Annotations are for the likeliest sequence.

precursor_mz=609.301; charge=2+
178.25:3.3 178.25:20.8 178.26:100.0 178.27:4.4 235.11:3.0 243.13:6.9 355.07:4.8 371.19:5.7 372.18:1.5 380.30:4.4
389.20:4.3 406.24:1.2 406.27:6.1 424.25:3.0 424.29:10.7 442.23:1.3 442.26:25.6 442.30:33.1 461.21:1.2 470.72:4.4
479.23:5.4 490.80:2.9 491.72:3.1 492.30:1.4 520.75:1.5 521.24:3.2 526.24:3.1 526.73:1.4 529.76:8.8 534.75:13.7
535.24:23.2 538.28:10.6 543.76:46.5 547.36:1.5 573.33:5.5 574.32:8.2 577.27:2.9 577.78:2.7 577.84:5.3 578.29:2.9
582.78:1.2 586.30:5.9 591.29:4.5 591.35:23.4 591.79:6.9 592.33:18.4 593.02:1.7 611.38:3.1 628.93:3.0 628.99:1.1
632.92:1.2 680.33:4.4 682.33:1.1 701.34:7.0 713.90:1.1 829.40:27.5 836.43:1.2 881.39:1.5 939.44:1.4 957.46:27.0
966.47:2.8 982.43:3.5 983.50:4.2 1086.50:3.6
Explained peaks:
- 389.20: y3
- 680.33: y5
- 836.43: y6
- 983.50: y7
- 235.11: b2
- 538.28: b4
- 701.34: b5
- 829.40: b6
- 957.46: b7
- 479.23: b7++
- 1086.50: b8
- 543.76: b8++
- 243.13: y2-H2O
- 371.19: y3-H2O
- 372.18: y3-NH3
- 966.47: y7-NH3
- 470.72: b7-NH3++
- 534.75: b8-H2O++
- 535.24: b8-NH3++
Proposed peptide: FSFRYQQEL
ID confidence: 99%
Also possible: none
Modifications: none
Monoisotopic mass: 1216.5877 Da
Intensity explained: 36%
Bonds covered: 7 of 8
From protein: Atlastin-3 (ATL3, Q6DD88)
Neutral mass: 1216.587 Da
Residues the ladder does not order: F1-S2

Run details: The biological material was derived from Homo sapiens. Experimental condition: material: brain tumor tissue; clinical group: medulloblastoma; extract: HLA class I immunoprecipitation (W6/32). There was no protease digestion in this experiment. Instrument: Orbitrap Fusion Lumos, CID.